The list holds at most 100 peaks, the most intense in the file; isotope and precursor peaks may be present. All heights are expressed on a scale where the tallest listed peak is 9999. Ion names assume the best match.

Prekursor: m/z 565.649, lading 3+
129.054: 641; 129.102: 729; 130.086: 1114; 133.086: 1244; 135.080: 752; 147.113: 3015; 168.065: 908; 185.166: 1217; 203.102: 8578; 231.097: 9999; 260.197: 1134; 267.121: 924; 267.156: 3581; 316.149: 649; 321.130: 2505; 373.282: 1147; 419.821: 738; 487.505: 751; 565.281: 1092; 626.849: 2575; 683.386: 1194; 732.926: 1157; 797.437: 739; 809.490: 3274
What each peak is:
y1 +K 147.113
y2 +L 260.197
y3 +I 373.282
y7 809.490
y11^2 626.849
y12^2 +L 683.386
y13^2 +V 732.926
y14^2 +E 797.437
b2 +TE 231.097
y1-H2O 129.102
y1-NH3 130.086
a2 203.102
LSD internal 316.149
Shortlist:
1. TEVLSDLQHAIDILK, 0.99
PTMs: none | Formula: C75H127N19O25 | Theoretical neutral mass: 1693.9251 Da | Bonds covered: 8 of 14 | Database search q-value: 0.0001 | Source protein: E3 ubiquitin-protein ligase BRE1 (BRE1, Q07457) | Precursor neutral mass: 1693.925 Da

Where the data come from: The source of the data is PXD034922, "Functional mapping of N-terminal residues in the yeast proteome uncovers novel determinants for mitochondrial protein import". Sample: Saccharomyces cerevisiae. Recorded for this sample: strain: BY4741; material: cells; genotype: NAT3-protein A tagged; treatment: bait Nat3p (NatB); extract: IgG affinity purification of translating ribosomes (sel-TRAP). Digestion: trypsin. Mass spectrometer: Q Exactive. Fragmentation method: HCD.